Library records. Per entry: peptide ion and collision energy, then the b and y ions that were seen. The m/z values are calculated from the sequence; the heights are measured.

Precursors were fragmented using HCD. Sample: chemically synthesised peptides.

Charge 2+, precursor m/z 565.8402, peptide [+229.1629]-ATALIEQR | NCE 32
175.119 <470> "y1"
301.207 <180> "b1"
303.178 <1000> "y2"
402.255 <100> "b2"
432.220 <20> "y3"
473.292 <230> "b3"
545.304 <60> "y4"
586.376 <610> "b4"
699.460 <480> "b5"
729.425 <120> "y6"
828.503 <820> "b6"
830.473 <200> "y7"
956.561 <140> "b7"

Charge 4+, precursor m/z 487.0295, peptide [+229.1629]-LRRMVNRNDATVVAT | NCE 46
120.066 <920> "y1"
191.103 <190> "y2"
250.181 <30> "b2²⁺"
328.232 <40> "b3²⁺"
343.254 <40> "b1"
385.908 <40> "b7³⁺"
423.922 <100> "b8³⁺"
443.286 <20> "b5²⁺"
462.265 <1000> "b9³⁺"
485.944 <150> "b10³⁺"
490.287 <40> "y5"
499.355 <40> "b2"
519.626 <150> "b11³⁺"
552.649 <50> "b12³⁺"
561.324 <30> "y6"
578.358 <40> "b7²⁺"
635.380 <60> "b8²⁺"
692.893 <80> "b9²⁺"
728.412 <50> "b10²⁺"
778.936 <30> "b11²⁺"
828.470 <10> "b12²⁺"

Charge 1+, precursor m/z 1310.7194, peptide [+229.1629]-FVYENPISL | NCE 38
219.134 <20> "y2"
377.239 <1000> "b1"
429.271 <30> "y4"
476.307 <770> "b2"
639.370 <430> "b3"
768.413 <470> "b4"
882.456 <350> "b5"
979.509 <60> "b6"
1092.593 <20> "b7"

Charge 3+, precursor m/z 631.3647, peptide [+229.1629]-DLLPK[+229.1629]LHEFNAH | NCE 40
156.077 <1000> "y1"
227.114 <120> "y2"
341.157 <30> "y3"
345.197 <290> "b1"
458.281 <210> "b2"
488.225 <40> "y4"
513.342 <350> "b5²⁺"
569.884 <310> "b6²⁺"
571.365 <250> "b3"
638.413 <170> "b7²⁺"
661.364 <20> "y9²⁺"
702.934 <130> "b8²⁺"
776.469 <30> "b9²⁺"
833.490 <110> "b10²⁺"
869.009 <50> "b11²⁺"

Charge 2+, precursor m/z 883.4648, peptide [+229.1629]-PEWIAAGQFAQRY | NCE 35
182.081 <40> "y1"
327.223 <20> "b1"
338.182 <80> "y2"
456.266 <1000> "b2"
466.241 <60> "y3"
537.278 <70> "y4"
642.345 <650> "b3"
684.346 <90> "y5"
755.429 <470> "b4"
792.928 <140> "b12²⁺"
812.405 <40> "y6"
826.466 <450> "b5"
869.426 <170> "y7"
897.503 <230> "b6"
940.464 <190> "y8"
954.525 <140> "b7"
1011.501 <410> "y9"
1082.583 <210> "b8"
1124.585 <220> "y10"
1229.652 <50> "b9"
1300.689 <40> "b10"
1310.664 <210> "y11"
1439.707 <40> "y12"

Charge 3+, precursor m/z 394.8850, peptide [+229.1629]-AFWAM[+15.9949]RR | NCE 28
166.114 <200> "y2²⁺"
175.119 <890> "y1"
239.631 <40> "y3²⁺"
275.150 <50> "y4²⁺"
301.207 <380> "b1"
331.220 <60> "y2"
441.724 <30> "y6²⁺"
448.276 <1000> "b2"
478.255 <40> "y3"
504.768 <140> "b6²⁺"
549.293 <20> "y4"
634.355 <290> "b3"
705.392 <90> "b4"
852.428 <10> "b5"

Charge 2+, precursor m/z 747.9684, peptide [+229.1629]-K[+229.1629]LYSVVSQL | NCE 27
260.160 <120> "y2"
347.193 <160> "y3"
446.261 <40> "y4"
475.807 <80> "b4²⁺"
525.342 <430> "b5²⁺"
574.876 <1000> "b6²⁺"
587.428 <40> "b1"
618.392 <530> "b7²⁺"
632.361 <10> "y6"
682.421 <990> "b8²⁺"
700.512 <30> "b2"
863.576 <30> "b3"
950.608 <30> "b4"
1049.676 <90> "b5"
1148.744 <160> "b6"
1235.776 <80> "b7"

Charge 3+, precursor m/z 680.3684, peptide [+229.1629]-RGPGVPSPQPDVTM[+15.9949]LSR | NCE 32
175.119 <50> "y1"
262.151 <10> "y2"
299.187 <20> "b4²⁺"
312.163 <20> "y5²⁺"
348.721 <120> "b5²⁺"
386.271 <20> "b1"
397.248 <110> "b6²⁺"
440.764 <280> "b7²⁺"
443.293 <10> "b2"
467.737 <190> "y8²⁺"
489.290 <60> "b8²⁺"
553.319 <1000> "b9²⁺"
580.292 <140> "y10²⁺"
597.367 <10> "b4"
601.846 <10> "b10²⁺"
623.318 <40> "y5"
623.808 <10> "y11²⁺"
672.335 <50> "y12²⁺"
696.435 <180> "b5"
708.893 <40> "b12²⁺"
722.387 <80> "y6"
759.417 <20> "b13²⁺"
832.935 <20> "b14²⁺"
837.413 <20> "y7"
880.520 <110> "b7"
934.466 <320> "y8"
1062.525 <10> "y9"
1105.632 <50> "b9"
1159.578 <40> "y10"

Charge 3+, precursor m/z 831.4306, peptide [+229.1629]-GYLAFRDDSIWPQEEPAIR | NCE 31
175.119 <260> "y1"
287.192 <30> "b1"
288.203 <20> "y2"
450.255 <40> "b2"
456.293 <470> "y4"
469.276 <60> "b6²⁺"
470.248 <170> "y8²⁺"
526.790 <140> "b7²⁺"
563.288 <60> "y9²⁺"
584.303 <1000> "b8²⁺"
585.336 <160> "y5"
627.819 <110> "b9²⁺"
634.376 <70> "b4"
684.361 <190> "b10²⁺"
714.378 <70> "y6"
777.401 <530> "b11²⁺"
781.445 <50> "b5"
842.437 <50> "y7"
856.424 <20> "y14²⁺"
889.957 <80> "b13²⁺"
939.489 <550> "y8"
954.478 <280> "b14²⁺"
965.476 <30> "y16²⁺"
1018.999 <510> "b15²⁺"
1022.018 <50> "y17²⁺"
1067.526 <30> "b16²⁺"
1103.044 <120> "b17²⁺"
1103.550 <170> "y18²⁺"
1125.569 <150> "y9"
1159.586 <100> "b18²⁺"
1167.600 <150> "b8"
1238.653 <60> "y10"
1254.632 <10> "b9"
1325.685 <350> "y11"
1367.716 <70> "b10"
1440.712 <40> "y12"
1553.795 <90> "b11"
1555.739 <30> "y13"